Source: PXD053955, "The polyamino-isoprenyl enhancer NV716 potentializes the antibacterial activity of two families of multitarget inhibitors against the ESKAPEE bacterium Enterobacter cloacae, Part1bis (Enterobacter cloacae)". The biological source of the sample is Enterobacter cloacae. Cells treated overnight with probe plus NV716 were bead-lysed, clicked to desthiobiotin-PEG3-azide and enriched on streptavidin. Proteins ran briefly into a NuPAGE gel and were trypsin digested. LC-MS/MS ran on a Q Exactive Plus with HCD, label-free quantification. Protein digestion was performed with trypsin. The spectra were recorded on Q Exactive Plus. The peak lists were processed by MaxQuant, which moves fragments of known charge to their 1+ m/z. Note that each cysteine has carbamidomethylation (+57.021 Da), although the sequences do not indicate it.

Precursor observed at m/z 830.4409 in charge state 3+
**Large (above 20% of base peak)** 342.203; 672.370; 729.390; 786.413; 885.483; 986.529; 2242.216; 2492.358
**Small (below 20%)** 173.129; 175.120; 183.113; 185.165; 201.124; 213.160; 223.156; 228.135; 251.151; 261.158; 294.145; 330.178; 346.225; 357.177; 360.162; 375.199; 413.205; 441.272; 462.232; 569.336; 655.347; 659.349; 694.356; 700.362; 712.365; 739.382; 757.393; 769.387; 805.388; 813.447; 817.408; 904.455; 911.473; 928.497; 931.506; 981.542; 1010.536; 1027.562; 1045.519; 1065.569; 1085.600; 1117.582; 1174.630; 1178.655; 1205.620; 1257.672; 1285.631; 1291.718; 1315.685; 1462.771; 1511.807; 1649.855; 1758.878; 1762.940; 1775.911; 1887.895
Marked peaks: -
Peptide: unassigned
Neutral mass: 2488.301 Da